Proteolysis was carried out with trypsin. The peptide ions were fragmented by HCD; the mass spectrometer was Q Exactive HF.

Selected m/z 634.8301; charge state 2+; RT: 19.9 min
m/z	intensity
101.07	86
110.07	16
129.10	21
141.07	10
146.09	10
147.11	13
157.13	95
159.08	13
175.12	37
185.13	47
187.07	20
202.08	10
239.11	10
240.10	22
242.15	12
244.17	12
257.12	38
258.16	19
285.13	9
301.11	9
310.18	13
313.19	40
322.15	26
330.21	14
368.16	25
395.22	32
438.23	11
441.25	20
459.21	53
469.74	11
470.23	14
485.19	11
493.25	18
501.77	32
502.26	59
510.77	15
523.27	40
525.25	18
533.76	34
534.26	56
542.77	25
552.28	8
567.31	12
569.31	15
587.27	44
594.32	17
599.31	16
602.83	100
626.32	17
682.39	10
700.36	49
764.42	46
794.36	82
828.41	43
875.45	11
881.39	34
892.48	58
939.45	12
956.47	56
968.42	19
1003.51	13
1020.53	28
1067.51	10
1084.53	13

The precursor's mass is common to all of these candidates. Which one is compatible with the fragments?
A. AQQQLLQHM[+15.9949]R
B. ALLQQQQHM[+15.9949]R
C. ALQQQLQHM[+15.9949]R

Best fit: C

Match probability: 99%
Peaks accounted for: 101.07 is imm(Q); 110.07 is imm(H); 157.13 is a2+; 175.12 is y1+; 185.13 is b2+; 242.15 is int(LQ); 257.12 is int(QQ); 258.16 is y2-CH4SO+; 313.19 is b3+; 322.15 is y2+; 395.22 is y3-CH4SO+; 441.25 is b4+; 459.21 is y3+; 470.23 is y7-NH3++; 510.77 is y8-CH4SO++; 523.27 is y4-CH4SO+; 534.26 is y8-NH3++; 542.77 is y8++; 552.28 is b5-NH3+; 567.31 is y9-CH4SO++; 569.31 is b5+; 587.27 is y4+; 599.31 is y9++; 602.83 is p-CH4SO++; 626.32 is p-NH3++; 682.39 is b6+; 700.36 is y5+; 764.42 is y6-CH4SO+; 828.41 is y6+; 892.48 is y7-CH4SO+; 939.45 is y7-NH3+; 956.47 is y7+; 1020.53 is y8-CH4SO+; 1067.51 is y8-NH3+; 1084.53 is y8+
Probable co-eluting peptide: ADNSSPEEEYK (2+), giving 147.11 is y1+; 187.07 is b2+; 301.11 is b3+; 310.18 is y2+; 794.36 is y6+; 881.39 is y7+; 968.42 is y8+